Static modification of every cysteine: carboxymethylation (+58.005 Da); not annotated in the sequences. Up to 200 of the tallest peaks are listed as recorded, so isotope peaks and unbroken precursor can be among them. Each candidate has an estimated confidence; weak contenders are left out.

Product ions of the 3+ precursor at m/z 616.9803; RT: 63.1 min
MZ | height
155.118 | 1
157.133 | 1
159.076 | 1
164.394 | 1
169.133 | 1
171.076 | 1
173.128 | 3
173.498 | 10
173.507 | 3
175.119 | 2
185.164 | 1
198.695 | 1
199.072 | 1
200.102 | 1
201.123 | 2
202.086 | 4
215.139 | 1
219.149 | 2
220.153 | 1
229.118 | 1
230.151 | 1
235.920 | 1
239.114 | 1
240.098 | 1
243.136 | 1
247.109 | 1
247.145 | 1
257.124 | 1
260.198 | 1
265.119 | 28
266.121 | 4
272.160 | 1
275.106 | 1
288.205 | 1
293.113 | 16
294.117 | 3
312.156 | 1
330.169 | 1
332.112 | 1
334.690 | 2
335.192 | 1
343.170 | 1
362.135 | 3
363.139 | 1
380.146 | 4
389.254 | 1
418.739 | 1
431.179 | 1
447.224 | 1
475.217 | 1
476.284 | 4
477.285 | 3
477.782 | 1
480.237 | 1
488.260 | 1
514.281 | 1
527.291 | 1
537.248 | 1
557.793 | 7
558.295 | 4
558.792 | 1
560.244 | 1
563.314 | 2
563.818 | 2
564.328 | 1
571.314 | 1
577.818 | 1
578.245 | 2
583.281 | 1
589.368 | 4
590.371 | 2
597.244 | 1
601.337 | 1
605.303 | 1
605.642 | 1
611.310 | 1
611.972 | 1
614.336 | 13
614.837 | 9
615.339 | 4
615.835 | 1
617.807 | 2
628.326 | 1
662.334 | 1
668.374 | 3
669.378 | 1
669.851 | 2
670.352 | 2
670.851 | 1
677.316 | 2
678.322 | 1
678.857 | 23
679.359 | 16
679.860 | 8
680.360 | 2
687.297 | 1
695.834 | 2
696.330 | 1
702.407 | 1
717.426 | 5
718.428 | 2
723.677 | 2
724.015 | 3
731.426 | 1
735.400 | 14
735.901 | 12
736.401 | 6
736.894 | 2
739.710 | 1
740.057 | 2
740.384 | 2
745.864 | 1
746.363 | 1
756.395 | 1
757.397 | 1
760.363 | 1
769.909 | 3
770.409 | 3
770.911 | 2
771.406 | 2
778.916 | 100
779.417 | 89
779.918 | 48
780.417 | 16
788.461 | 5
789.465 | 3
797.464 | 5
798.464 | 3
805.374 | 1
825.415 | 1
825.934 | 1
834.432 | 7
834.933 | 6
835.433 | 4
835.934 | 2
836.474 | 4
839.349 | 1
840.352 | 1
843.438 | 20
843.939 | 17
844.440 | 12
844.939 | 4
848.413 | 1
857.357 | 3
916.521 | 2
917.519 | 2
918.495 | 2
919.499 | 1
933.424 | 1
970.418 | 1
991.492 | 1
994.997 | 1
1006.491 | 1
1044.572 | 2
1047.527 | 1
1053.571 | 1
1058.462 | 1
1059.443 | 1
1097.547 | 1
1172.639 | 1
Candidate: YESLELCRPVLQQGR (very high)
Elemental formula: C79H129N23O26S | Explained intensity: 78% | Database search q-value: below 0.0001 | Order not fixed by the main ion series: C7-R8, P9-V10, Q12-G14
What each peak is:
mz,ion
173.13,internal-SL-CO
175.12,y1
201.12,internal-SL
215.14,internal-LE-CO
243.14,internal-LE
257.12,internal-QQ
265.12,a2
266.12,a2 iso1
275.11,b2-H2O
293.11,b2
294.12,b2 iso1
312.16,internal-ESL-H2O
330.17,internal-ESL
343.17,y3-NH3
362.14,b3-H2O
363.14,b3-H2O iso1
380.15,b3
475.22,b4-H2O
488.26,y4
557.79,y9²⁺
558.30,y9²⁺ iso1
558.79,y9²⁺ iso2
601.34,y5
611.31,precursor-NH3³⁺
614.34,y10²⁺
614.84,y10²⁺ iso1
615.34,y10²⁺ iso2
615.84,y10²⁺ iso3
669.85,y11-H2O²⁺
670.35,y11-H2O²⁺ iso1
670.85,y11-H2O²⁺ iso2
678.86,y11²⁺
679.36,y11²⁺ iso1
679.86,y11²⁺ iso2
680.36,y11²⁺ iso3
735.40,y12²⁺
735.90,y12²⁺ iso1
736.40,y12²⁺ iso2
769.91,y13-H2O²⁺
770.41,y13-NH3²⁺
770.91,y13-NH3²⁺ iso1
778.92,y13²⁺
779.42,y13²⁺ iso1
779.92,y13²⁺ iso2
780.42,y13²⁺ iso3
797.46,y7
798.46,y7 iso1
834.43,y14-H2O²⁺
834.93,y14-H2O²⁺ iso1
835.43,y14-H2O²⁺ iso2
835.93,y14-H2O²⁺ iso3
843.44,y14²⁺
843.94,y14²⁺ iso1
844.44,y14²⁺ iso2
844.94,y14²⁺ iso3
1097.55,y9-NH3

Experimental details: The sample was taken from Sus scrofa. Conditions of this sample: material: vocal fold; treatment: native (not decellularized). The digesting enzyme was trypsin. Measurements were performed with Orbitrap Fusion as the instrument.